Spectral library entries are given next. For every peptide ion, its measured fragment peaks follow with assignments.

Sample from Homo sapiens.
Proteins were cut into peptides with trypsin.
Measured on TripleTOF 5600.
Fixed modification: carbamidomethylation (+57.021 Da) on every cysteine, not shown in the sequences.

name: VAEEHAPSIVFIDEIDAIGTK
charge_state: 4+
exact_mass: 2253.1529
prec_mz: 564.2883
- m_z = 86.095 abundance = 100 annotation = immonium L/I
- m_z = 604.333 abundance = 87 annotation = y6
- m_z = 637.286 abundance = 74 annotation = b6
- m_z = 604.314 abundance = 69
- m_z = 1033.546 abundance = 66 annotation = b10
- m_z = 934.476 abundance = 64 annotation = b9
- m_z = 1033.489 abundance = 51
- m_z = 916.436 abundance = 49
- m_z = 961.481 abundance = 46 annotation = y9
- m_z = 120.076 abundance = 45
- m_z = 821.369 abundance = 42 annotation = b8
- m_z = 489.301 abundance = 36 annotation = y5
- m_z = 305.181 abundance = 36 annotation = y3
- m_z = 637.307 abundance = 32
- m_z = 717.401 abundance = 30 annotation = y7
- m_z = 934.422 abundance = 29
- m_z = 846.458 abundance = 27 annotation = y8
- m_z = 961.451 abundance = 27
- m_z = 538.213 abundance = 25
- m_z = 717.433 abundance = 24
- m_z = 418.258 abundance = 21
- m_z = 1081.526 abundance = 21
- m_z = 619.284 abundance = 21 annotation = b6-H2O
- m_z = 934.446 abundance = 20
- m_z = 803.365 abundance = 19 annotation = b8-H2O
- m_z = 835.385 abundance = 19
- m_z = 917.456 abundance = 19
- m_z = 517.268 abundance = 18 annotation = b10^2+
- m_z = 245.076 abundance = 17 annotation = int DE
- m_z = 300.159 abundance = 17 annotation = b3
- m_z = 376.179 abundance = 17
- m_z = 906.453 abundance = 17
- m_z = 340.150 abundance = 16
- m_z = 229.115 abundance = 16
- m_z = 821.400 abundance = 16
- m_z = 916.462 abundance = 16 annotation = b9-H2O
- m_z = 961.505 abundance = 16
- m_z = 1180.613 abundance = 16 annotation = b11
- m_z = 573.328 abundance = 15
- m_z = 609.298 abundance = 14 annotation = a6
- m_z = 358.156 abundance = 14
- m_z = 129.102 abundance = 14 annotation = y1-H2O
- m_z = 453.745 abundance = 14
- m_z = 544.220 abundance = 14
- m_z = 604.294 abundance = 12
- m_z = 1034.576 abundance = 12
- m_z = 230.136 abundance = 12
- m_z = 84.080 abundance = 12 annotation = immonium K-NH3
- m_z = 102.056 abundance = 12 annotation = immonium E
- m_z = 219.143 abundance = 12
- m_z = 261.154 abundance = 12
- m_z = 338.138 abundance = 12
- m_z = 835.426 abundance = 12
- m_z = 804.352 abundance = 11
- m_z = 943.467 abundance = 11 annotation = y9-H2O
- m_z = 517.755 abundance = 11
- m_z = 120.088 abundance = 10
- m_z = 245.064 abundance = 10
- m_z = 467.183 abundance = 10
- m_z = 846.431 abundance = 10
- m_z = 863.391 abundance = 10
- m_z = 577.307 abundance = 10
- m_z = 510.226 abundance = 10
- m_z = 294.170 abundance = 10
P(correct): 99%